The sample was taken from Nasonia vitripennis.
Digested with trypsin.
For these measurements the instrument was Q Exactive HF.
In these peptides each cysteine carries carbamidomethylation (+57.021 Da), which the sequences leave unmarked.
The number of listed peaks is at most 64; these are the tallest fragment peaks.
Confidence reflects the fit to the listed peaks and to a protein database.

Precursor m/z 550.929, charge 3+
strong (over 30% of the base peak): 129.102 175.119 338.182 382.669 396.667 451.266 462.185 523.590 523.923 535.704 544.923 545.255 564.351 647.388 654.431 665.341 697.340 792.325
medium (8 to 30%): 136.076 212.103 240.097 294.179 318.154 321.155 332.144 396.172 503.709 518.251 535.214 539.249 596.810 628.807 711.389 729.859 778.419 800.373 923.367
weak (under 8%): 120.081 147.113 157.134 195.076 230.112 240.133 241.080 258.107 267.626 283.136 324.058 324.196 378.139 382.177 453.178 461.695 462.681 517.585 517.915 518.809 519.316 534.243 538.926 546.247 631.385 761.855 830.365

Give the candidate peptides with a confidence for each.
#1 QEHREEMM[+15.9949]LLYR: 98%

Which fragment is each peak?
136.076 = immonium Y | 175.119 = y1 | 230.112 = a2 | 240.097 = b2-H2O | 241.080 = b2-NH3 | 258.107 = b2 | 267.626 = b4-NH3^2+ | 321.155 = y2-NH3 | 332.144 = b5-NH3^2+ | 338.182 = y2 | 378.139 = b3-NH3 | 396.172 = b6-H2O^2+ | 396.667 = b6-NH3^2+ | 451.266 = y3 | 461.695 = b7-H2O^2+ | 462.185 = b7-NH3^2+ | 534.243 = b4-NH3 | 535.214 = b8-H2O^2+ | 535.704 = b8-NH3^2+ | 544.923 = prec-H2O^3+ | 545.255 = prec-NH3^3+ | 564.351 = y4 | 596.810 = y9-CH4SO^2+ | 628.807 = y9^2+ | 647.388 = y5-CH4SO | 665.341 = y10-CH4SO^2+ | 697.340 = y10^2+ | 711.389 = y5 | 729.859 = y11-CH4SO^2+ | 761.855 = y11^2+ | 792.325 = b6-NH3 | 923.367 = b7-NH3

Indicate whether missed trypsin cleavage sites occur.
Total missed: 1 (after R4).